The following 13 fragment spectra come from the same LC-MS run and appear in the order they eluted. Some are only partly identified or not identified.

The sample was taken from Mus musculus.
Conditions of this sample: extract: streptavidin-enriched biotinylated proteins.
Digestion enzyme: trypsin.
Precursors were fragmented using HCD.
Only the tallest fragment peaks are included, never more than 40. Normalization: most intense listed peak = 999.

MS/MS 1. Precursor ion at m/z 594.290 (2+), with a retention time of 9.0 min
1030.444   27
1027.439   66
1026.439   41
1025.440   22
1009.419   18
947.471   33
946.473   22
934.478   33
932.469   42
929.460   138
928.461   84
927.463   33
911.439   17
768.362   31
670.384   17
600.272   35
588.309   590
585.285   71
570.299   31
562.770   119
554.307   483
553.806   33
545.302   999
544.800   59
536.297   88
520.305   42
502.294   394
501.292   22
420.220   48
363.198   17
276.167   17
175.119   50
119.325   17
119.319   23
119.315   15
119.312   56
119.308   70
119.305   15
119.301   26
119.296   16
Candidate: [TMTpro]-GGT[Phospho]PAGSTR 0.98
Theoretical neutral mass: 1186.5668 Da; Cleavages seen: 5 of 8; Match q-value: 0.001; Source protein: Dihydropyrimidinase-related protein 3 (Dpysl3, Q62188); Location: 512-520; Protein's organism: Mus musculus
Fragment assignments:
y1	175.119
y2	276.167
y3	363.198
y4	420.220
b3-H3PO4	502.294
p-H3PO4^2+	545.302
y6-H2O	570.299
p-H2O^2+	585.285
y6	588.309
b3	600.272
b5-H3PO4	670.384
b5	768.362

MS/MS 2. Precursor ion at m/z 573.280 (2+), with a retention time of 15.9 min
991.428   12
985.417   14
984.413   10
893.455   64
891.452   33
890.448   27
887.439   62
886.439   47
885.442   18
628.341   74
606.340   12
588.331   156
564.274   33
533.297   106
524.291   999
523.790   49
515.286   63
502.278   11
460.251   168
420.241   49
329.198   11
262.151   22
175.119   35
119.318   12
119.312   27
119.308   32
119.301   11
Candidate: [TMTpro]-DVS[Phospho]PTSR 0.98
Theoretical neutral mass: 1144.5450 Da; Cleavages seen: 4 of 6; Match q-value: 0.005; Source protein: Cortactin-binding protein 2 (Cttnbp2, B9EJA2); Location: 470-476; Protein's organism: Mus musculus
Fragment assignments:
y1	175.119
y2	262.151
b1	420.241
y4	460.251
p-H3PO4^2+	524.291
p-H2O^2+	564.274
b3-H3PO4	588.331
y6-H3PO4	628.341

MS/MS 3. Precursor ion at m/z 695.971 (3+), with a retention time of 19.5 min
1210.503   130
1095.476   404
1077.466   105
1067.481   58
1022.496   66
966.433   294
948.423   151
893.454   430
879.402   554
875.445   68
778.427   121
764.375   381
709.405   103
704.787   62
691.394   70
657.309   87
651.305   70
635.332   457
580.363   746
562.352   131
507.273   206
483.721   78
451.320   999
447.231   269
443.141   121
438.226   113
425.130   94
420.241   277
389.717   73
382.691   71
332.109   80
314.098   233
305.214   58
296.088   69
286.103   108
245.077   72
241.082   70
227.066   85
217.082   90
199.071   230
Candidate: [TMTpro]-N[Deamidated]SQEDSEDS[Phospho]EEK[TMTpro] 0.90
Theoretical neutral mass: 2084.8920 Da; Cleavages seen: 11 of 11; Source protein: Nuclear ubiquitous casein and cyclin-dependent kinase substrate 1 (Nucks1, Q80XU3); Location: 53-64; Protein's organism: Mus musculus
Fragment assignments:
internal SE-H2O	199.071
internal SE	217.082
internal ED-H2O	227.066
internal ED	245.077
cleaved tag	305.214
internal EDS-H2O	314.098
internal EDS	332.109
y4-H3PO4^2+	389.717
b1	420.241
y5-H3PO4^2+	447.231
y1	451.320
b2	507.273
y2-H2O	562.352
y2	580.363
b3	635.332
y3-H2O	691.394
y3	709.405
b4	764.375
y4-H3PO4	778.427
b5	879.402
y5-H3PO4	893.454
b6-H2O	948.423
b6	966.433
y6-H3PO4	1022.496
a7	1067.481
b7-H2O	1077.466
b7	1095.476
b8	1210.503

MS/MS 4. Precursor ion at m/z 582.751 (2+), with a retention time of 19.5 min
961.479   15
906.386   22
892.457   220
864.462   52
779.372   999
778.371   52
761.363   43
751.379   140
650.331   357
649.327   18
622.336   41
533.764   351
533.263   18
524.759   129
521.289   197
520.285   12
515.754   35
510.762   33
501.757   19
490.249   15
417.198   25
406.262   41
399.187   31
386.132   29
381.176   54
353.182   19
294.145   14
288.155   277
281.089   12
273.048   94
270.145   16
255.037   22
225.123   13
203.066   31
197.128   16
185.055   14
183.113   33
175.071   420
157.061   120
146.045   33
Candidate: [TMTpro]-TDEEISS[Phospho] 0.65; [TMTpro]-TDEEIS[Phospho]S 0.30
Positional isomers that this scan does not fully resolve.
Source protein: Syntaxin-binding protein 1 (Stxbp1, O08599); Location: 588-594; Protein's organism: Mus musculus
Fragment assignments for the first candidate:
y2-H3PO4	175.071
y2-H2O	255.037
y2	273.048
y3-H3PO4	288.155
y3	386.132
b1	406.262
y4-H3PO4	417.198
b2	521.289
p-H3PO4^2+	533.764
a3	622.336
b3	650.331
a4	751.379
b4-H2O	761.363
b4	779.372
a5	864.462
b5	892.457
b6-H2O	961.479

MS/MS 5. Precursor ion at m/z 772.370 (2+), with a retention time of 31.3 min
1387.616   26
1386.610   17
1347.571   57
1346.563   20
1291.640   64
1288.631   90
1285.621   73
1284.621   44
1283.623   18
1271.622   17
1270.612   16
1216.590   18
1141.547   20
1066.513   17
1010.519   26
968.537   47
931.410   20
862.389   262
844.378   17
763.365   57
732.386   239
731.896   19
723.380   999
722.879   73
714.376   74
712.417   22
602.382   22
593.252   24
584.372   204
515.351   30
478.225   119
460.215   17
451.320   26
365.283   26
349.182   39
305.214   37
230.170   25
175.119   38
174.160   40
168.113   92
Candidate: [TMTpro]-PLS[Phospho]PTADESSR 0.99
Theoretical neutral mass: 1542.7252 Da; Cleavages seen: 6 of 10; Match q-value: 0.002; Source protein: Protein piccolo (Pclo, Q9QYX7); Location: 3614-3624; Protein's organism: Mus musculus
Fragment assignments:
y1	175.119
cleaved tag	305.214
y3	349.182
y4-H2O	460.215
y4	478.225
b2	515.351
b3-H3PO4	584.372
y5	593.252
p-H3PO4^2+	723.380
p-H2O^2+	763.365
y8-H2O	844.378
y8	862.389
y9-H3PO4	931.410
b7-H3PO4	968.537
b7	1066.513

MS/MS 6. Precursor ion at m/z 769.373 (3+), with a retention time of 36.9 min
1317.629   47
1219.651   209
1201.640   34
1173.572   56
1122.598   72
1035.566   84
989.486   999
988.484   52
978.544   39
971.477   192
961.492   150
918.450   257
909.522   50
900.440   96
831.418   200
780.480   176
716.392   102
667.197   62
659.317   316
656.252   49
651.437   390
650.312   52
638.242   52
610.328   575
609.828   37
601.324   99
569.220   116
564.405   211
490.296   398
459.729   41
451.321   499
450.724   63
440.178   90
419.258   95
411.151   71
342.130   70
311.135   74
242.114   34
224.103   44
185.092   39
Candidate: unidentified

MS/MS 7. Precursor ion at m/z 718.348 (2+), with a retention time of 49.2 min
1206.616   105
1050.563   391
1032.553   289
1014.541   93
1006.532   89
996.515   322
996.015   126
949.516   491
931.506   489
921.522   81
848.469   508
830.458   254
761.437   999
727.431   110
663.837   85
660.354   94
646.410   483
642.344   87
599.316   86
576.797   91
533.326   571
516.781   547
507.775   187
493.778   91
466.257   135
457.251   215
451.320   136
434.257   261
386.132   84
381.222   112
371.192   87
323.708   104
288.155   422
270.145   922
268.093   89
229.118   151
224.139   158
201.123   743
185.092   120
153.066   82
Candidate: [TMTpro]-EVLDSTTSS[Phospho]L 0.90; [TMTpro]-EVLDSTTS[Phospho]SL 0.05
Positional isomers that this scan does not fully resolve.
Theoretical neutral mass: 1434.6816 Da; Cleavages seen: 7 of 9; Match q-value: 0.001; Source protein: Metabotropic glutamate receptor 3 (Grm3, Q9QYS2); Location: 870-879; Protein's organism: Mus musculus
Fragment assignments for the first candidate:
y2-H3PO4	201.123
internal LD	229.118
y3-H3PO4	288.155
y3	386.132
b1	434.257
b2	533.326
b3	646.410
b4	761.437
b5-H2O	830.458
b5	848.469
a6	921.522
b6-H2O	931.506
b6	949.516
b7-H2O	1032.553
b7	1050.563
b9-H3PO4	1206.616

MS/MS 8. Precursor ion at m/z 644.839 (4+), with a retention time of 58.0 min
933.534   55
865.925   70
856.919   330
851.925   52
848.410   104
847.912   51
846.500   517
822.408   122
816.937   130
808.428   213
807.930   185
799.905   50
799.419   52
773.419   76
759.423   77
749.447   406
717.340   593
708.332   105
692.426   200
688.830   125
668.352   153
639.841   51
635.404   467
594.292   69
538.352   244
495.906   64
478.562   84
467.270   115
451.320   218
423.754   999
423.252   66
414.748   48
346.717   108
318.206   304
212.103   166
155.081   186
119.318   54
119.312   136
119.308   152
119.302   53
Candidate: [TMTpro]-RESLTS[Phospho]FGNGPLSPGGPSK[TMTpro] 0.65; [TMTpro]-RESLT[Phospho]SFGNGPLSPGGPSK[TMTpro] 0.15; [TMTpro]-RES[Phospho]LTSFGNGPLSPGGPSK[TMTpro] 0.15
Positional isomers that this scan does not fully resolve.
Source protein: Inositol 1,4,5-trisphosphate-gated calcium channel ITPR1 (Itpr1, P11881); Location: 1753-1771; Protein's organism: Mus musculus
Fragment assignments for the first candidate:
internal GP	155.081
internal PGG	212.103
y3^2+	318.206
y4^2+	346.717
y6-H2O^2+	414.748
y6^2+	423.754
y1	451.320
y7^2+	467.270
y2	538.352
b7-H2O^2+	594.292
y3	635.404
b9-H3PO4^2+	639.841
b10-H3PO4^2+	668.352
b9^2+	688.830
y4	692.426
b10-H2O^2+	708.332
b10^2+	717.340
y5	749.447
b12-H3PO4^2+	773.419
b13-H3PO4^2+	816.937
b12^2+	822.408
y6	846.500
b13-H2O^2+	856.919
b13^2+	865.925
y7	933.534

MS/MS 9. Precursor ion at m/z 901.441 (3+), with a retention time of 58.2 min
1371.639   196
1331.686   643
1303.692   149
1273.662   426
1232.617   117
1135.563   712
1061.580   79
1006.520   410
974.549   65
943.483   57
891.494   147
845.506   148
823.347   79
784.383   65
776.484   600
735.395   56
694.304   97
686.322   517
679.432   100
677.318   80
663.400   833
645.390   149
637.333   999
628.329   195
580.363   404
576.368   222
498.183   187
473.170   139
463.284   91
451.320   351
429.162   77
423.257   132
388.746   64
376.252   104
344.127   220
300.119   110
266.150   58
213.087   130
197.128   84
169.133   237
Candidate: [TMTpro]-ASLSPMDEPVPDSES[Phospho]PVEK[TMTpro] 0.99
Theoretical neutral mass: 2701.3055 Da; Cleavages seen: 14 of 18; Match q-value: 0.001; Source protein: Microtubule-associated protein 1B (Map1b, P14873); Location: 1370-1388; Protein's organism: Mus musculus
Fragment assignments:
internal PV-CO	169.133
internal PV	197.128
internal PD	213.087
internal PDS	300.119
internal PMD	344.127
b1	376.252
y4^2+	388.746
y5-H3PO4^2+	423.257
internal PDSE	429.162
y1	451.320
b2	463.284
internal PMDE	473.170
b3	576.368
y2	580.363
y9-H3PO4^2+	637.333
b4-H2O	645.390
b4	663.400
y9-H2O^2+	677.318
y3	679.432
y9^2+	686.322
y11-H3PO4^2+	735.395
y4	776.484
y11^2+	784.383
y5-H3PO4	845.506
b6	891.494
y5	943.483
y6-H3PO4	974.549
b7	1006.520
y7-H3PO4	1061.580
b8	1135.563
b9	1232.617
y9-H3PO4	1273.662
a10	1303.692
b10	1331.686
y9	1371.639

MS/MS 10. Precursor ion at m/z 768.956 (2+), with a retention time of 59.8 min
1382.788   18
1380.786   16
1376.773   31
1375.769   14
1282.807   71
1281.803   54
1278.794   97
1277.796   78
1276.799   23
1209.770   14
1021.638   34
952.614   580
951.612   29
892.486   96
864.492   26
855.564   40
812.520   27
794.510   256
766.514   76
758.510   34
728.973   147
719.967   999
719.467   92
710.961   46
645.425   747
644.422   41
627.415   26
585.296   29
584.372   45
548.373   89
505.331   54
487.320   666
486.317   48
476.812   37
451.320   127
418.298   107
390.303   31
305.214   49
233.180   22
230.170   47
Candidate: [TMTpro]-LS[Phospho]PPLPPK[TMTpro] 0.99
Theoretical neutral mass: 1535.8974 Da; Cleavages seen: 7 of 7; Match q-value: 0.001; Source protein: Phosphatase and actin regulator 1 (Phactr1, Q2M3X8); Location: 236-243; Protein's organism: Mus musculus
Fragment assignments:
cleaved tag	305.214
a1	390.303
b1	418.298
y1	451.320
y6^2+	476.812
b2-H3PO4	487.320
y2	548.373
b3-H3PO4	584.372
b2	585.296
y3-H2O	627.415
y3	645.425
p-H3PO4^2+	719.967
y4	758.510
b5-H3PO4	794.510
y5	855.564
a5	864.492
b5	892.486
y6	952.614
y7-H3PO4	1021.638

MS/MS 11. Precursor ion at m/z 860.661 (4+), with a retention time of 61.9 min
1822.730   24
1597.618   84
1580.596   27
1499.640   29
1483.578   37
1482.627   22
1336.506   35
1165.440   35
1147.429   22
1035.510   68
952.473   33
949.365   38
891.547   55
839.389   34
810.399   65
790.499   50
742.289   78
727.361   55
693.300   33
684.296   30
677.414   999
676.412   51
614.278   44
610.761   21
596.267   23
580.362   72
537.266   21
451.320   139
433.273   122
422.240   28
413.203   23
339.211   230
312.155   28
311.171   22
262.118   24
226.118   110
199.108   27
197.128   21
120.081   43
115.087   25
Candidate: [TMTpro]-QSS[Phospho]M[Oxidation]DSEGNFNPQPVDTSNITIPEK[TMTpro] 0.55; [TMTpro]-QS[Phospho]SM[Oxidation]DSEGNFNPQPVDTSNITIPEK[TMTpro] 0.40
Positional isomers that this scan does not fully resolve.
Source protein: Ryanodine receptor 2 (Ryr2, E9Q401); Location: 2691-2715; Protein's organism: Mus musculus
Fragment assignments for the first candidate:
imm F	120.081
internal PV	197.128
internal PQ	226.118
internal NF	262.118
internal PVD	312.155
y3^2+	339.211
internal PVDT	413.203
internal PQPV	422.240
b1	433.273
y1	451.320
internal PQPVD	537.266
y2	580.362
internal PVDTSN	614.278
y3	677.414
y4	790.499
y5	891.547
b5	949.365
b7-H2O	1147.429
b7	1165.440
b9	1336.506
b10	1483.578
b11-H3PO4	1499.640
b11-NH3	1580.596
b11	1597.618
b13	1822.730

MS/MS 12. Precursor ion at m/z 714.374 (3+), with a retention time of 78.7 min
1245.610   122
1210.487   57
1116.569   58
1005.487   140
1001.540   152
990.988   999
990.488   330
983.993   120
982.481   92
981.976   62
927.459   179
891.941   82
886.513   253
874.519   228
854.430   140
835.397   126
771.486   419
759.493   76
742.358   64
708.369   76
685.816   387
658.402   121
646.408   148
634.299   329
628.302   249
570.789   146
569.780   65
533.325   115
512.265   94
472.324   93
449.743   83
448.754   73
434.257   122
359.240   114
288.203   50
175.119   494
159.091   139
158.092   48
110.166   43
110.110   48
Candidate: [TMTpro]-EVLLDEDDDLWIALR with a sodium ion in place of a proton (+21.982 Da) (unlocalised) 0.90
Source protein: Syntaxin-binding protein 1 (Stxbp1, O08599); Location: 278-292; Protein's organism: Mus musculus
Fragment assignments:
y1-NH3	158.092
imm W	159.091
y1	175.119
y2	288.203
y3	359.240
b1	434.257
y4	472.324
b2	533.325
y9^2+	569.780
y10^2+	634.299
b3	646.408
y5	658.402
p-H2O^3+	708.369
b4	759.493
y6	771.486
y14^2+	854.430
b5	874.519
y7	886.513
y8	1001.540

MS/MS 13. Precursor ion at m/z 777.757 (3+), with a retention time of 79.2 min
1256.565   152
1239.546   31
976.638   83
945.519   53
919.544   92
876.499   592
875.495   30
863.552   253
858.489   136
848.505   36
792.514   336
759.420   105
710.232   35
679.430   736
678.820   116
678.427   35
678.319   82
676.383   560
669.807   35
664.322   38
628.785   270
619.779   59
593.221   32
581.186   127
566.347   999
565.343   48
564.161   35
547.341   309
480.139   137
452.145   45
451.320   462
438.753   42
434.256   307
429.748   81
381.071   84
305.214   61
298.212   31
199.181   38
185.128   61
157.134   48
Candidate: [TMTpro]-ELETVC[Trioxidation]NDVLALLDK[TMTpro] 0.85
Theoretical neutral mass: 2330.2536 Da; Cleavages seen: 11 of 14; Source protein: 14-3-3 protein eta (Ywhah, P68510); Location: 92-106; Protein's organism: Mus musculus
Fragment assignments:
internal LA-CO	157.134
internal LA	185.128
internal LAL	298.212
cleaved tag	305.214
internal C[Trioxidation]ND	381.071
b1	434.256
y1	451.320
internal VC[Trioxidation]ND	480.139
b2	547.341
y2	566.347
b3	676.383
y3	679.430
b4-H2O	759.420
y4	792.514
a5	848.505
b5-H2O	858.489
y5	863.552
b5	876.499
y6	976.638
b8-NH3	1239.546
b8	1256.565